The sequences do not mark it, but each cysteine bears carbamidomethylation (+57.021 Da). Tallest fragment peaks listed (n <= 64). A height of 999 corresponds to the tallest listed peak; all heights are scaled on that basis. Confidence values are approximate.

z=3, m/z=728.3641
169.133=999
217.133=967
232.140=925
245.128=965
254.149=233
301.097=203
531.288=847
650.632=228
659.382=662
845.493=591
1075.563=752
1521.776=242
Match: FPVGTCPSYVTESVKGLEGR [high]
Modifications: only the fixed ones | Chemical formula: C96H151N25O31S | Monoisotopic mass: 2182.0729 Da | Precursor error: -1.1 ppm | Matched intensity: 73% | From protein: Venom protein (A0A646QDU8) | Specificity: one end was not made by the enzyme
Assigned peaks:
a2: 217.13
y2: 232.14
b2: 245.13
int. PVG: 254.15
y5: 531.29
y6: 659.38
y10: 1075.56
y14: 1521.78

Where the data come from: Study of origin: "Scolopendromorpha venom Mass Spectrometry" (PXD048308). The sample: organism: Hemiscolopendra marginata; material: whole venom; extract: tryptic digest with spiked E. coli protein standards. Digestion of the proteins employed trypsin. What were the spectra measured on? Q Exactive HF.